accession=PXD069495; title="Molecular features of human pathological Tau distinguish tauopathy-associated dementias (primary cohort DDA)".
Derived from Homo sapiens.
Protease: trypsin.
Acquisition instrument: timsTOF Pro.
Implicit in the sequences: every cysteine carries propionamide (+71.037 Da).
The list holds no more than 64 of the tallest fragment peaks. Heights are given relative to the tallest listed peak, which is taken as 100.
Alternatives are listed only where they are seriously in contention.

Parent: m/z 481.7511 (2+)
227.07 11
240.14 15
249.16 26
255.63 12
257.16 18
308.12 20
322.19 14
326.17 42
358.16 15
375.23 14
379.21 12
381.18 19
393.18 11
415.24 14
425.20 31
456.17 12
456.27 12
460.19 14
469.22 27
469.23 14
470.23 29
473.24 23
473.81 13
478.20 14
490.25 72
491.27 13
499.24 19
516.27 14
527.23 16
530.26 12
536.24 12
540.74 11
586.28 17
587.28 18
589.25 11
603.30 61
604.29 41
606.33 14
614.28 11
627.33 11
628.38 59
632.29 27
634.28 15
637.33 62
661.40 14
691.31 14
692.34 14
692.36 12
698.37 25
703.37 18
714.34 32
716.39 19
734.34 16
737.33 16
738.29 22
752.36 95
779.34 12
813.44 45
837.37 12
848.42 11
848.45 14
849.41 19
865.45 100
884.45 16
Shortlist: {"PLDFGGTQK": "99%"}
Modified residues: none
Calculated monoisotopic mass: 961.4869 Da
Intensity explained: 32%
Cleavages seen: 6 of 8
Source protein: Beta-hexosaminidase subunit beta (HEXB, P07686)
Protein positions: 468-476
Measured neutral mass: 961.488 Da
Cleavage: one end was not made by the enzyme
Residues the ladder does not order: T7-K9
Matched peaks: [(490.25, "y5"), (637.33, "y6"), (752.36, "y7"), (865.45, "y8"), (326.17, "b3"), (473.24, "b4"), (530.26, "b5"), (587.28, "b6"), (257.16, "y2-H2O"), (734.34, "y7-H2O"), (848.42, "y8-NH3")]